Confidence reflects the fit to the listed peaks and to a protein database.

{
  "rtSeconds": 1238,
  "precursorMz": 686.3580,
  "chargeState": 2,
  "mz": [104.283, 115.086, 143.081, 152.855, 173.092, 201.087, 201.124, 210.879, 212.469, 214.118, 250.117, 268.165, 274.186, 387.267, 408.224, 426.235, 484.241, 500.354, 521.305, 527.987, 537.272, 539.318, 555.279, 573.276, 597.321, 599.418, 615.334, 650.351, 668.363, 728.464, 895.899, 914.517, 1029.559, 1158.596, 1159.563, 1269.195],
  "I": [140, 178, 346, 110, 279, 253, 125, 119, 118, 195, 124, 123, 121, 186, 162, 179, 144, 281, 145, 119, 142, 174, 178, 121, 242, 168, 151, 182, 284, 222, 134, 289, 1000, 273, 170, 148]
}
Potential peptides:
#1 AAAEN(+0.98)GEEVILVR	very strong
Chemical formula: C58H98N16O22; Calculated mass: 1370.7042 Da; Intensity explained: 52%; Backbone bonds with an ion: 9 of 12; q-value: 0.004; From protein: Pyruvate, phosphate dikinase (CPZ25_001755, A0A4V1GLK3); Protein positions: 415-427; Protein's organism: Eubacterium maltosivorans; Measured neutral mass: 1370.701 Da; Order not fixed by the main ion series: G6-E7, V12-R13
Peak labels: a2 = 115.086, b2 = 143.081, int(AE-CO) = 173.092, int(AE) = 201.087, b3 = 214.118, y2 = 274.186, y3 = 387.267, y4 = 500.354, y5 = 599.418, y6 = 728.464, y8 = 914.517, y9 = 1029.559, y10 = 1158.596

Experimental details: Source organism: Eubacterium maltosivorans. Conditions of this sample: material: cells; medium: basal medium with 2.5 g/L peptone and 2.5 g/L yeast extract; time: late exponential phase. The protease here was trypsin. Which instrument and fragmentation? Orbitrap Exploris 480 and HCD.